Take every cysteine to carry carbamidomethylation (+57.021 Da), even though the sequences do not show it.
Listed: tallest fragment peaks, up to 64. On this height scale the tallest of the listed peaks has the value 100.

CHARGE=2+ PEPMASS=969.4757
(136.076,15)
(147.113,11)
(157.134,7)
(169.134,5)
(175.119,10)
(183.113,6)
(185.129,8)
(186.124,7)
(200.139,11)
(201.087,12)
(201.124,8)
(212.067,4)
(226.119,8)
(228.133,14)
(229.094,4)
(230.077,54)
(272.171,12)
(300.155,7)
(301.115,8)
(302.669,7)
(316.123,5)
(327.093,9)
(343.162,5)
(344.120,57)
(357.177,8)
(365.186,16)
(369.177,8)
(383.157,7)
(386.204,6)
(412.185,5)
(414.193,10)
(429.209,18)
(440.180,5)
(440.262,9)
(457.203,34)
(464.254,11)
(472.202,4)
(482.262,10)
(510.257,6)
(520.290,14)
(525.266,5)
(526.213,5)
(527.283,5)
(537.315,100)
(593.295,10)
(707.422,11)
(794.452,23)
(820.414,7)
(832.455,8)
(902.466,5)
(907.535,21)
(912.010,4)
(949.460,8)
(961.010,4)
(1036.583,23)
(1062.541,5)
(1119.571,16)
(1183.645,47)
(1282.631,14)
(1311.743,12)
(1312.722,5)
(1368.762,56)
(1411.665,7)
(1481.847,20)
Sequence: IADNLEYGLENIEVSMK
Assignment confidence: 0.99
Modified residues: none
Share of listed intensity explained: 19%
Cleavages seen: 13 of 16
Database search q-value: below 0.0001
Protein: Myoferlin (EmuJ_000825200, A0A068YBK7)
Location: 632-648
Protein's organism: Echinococcus multilocularis
Observed mass: 1936.937 Da
Fragment matches:
  147.113 y(1)
  365.186 y(3)
  464.254 y(4)
  593.295 y(5)
  820.414 y(7)
  949.460 y(8)
  1062.541 y(9)
  1119.571 y(10)
  1282.631 y(11)
  1411.665 y(12)
  185.129 b(2)
  300.155 b(3)
  414.193 b(4)
  527.283 b(5)
  510.257 b(5)-17
  157.134 a(2)
  386.204 a(4)
  136.076 Y immonium

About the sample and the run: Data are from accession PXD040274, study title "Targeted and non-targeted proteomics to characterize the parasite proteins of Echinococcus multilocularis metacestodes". Source species: Echinococcus multilocularis. Sample conditions: material: metacestode vesicle tissue; method: nanoLC C18, Q Exactive, data-dependent label-free. Digested with trypsin. The fragments were produced by HCD.